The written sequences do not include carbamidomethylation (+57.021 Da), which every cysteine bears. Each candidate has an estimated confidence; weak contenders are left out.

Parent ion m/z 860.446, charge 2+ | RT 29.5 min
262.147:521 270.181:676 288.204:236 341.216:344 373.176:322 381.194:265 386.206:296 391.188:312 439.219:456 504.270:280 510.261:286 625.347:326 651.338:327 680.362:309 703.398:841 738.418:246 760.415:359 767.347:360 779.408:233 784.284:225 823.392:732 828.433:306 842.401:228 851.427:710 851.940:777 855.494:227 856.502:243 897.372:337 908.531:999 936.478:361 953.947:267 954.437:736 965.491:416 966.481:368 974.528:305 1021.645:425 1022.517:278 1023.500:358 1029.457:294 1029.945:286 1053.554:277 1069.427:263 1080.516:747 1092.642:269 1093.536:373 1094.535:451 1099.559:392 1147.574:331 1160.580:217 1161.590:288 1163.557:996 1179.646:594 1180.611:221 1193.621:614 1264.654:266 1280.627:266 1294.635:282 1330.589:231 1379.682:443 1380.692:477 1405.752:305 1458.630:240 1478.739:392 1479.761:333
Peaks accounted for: 341.216 b3, 386.206 y3-H2O, 439.219 b4-NH3, 510.261 b5-NH3, 680.362 y5, 851.427 precursor-H2O²⁺, 851.940 precursor-NH3²⁺, 965.491 y8, 1022.517 b10-H2O, 1023.500 b10-NH3, 1080.516 y9, 1193.621 y10, 1264.654 y11, 1379.682 y12, 1380.692 y12 13C, 1478.739 y13
Proposed peptide: QLVDALDGEVYLEQK, 99%
Calculated mass: 1718.8727 Da; Explained intensity: 29%; Protein: DUF262 domain-containing protein (MXAN_0599, Q1DEQ6); Position in protein: 418-432; Species: Myxococcus xanthus

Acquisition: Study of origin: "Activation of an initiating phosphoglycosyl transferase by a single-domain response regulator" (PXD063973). Material from Myxococcus xanthus DK 1622 was analysed. Experimental condition: strain: DK1622 background; material: cells. The proteins were cleaved with trypsin. Instrument and fragmentation method: Orbitrap Exploris 480, HCD.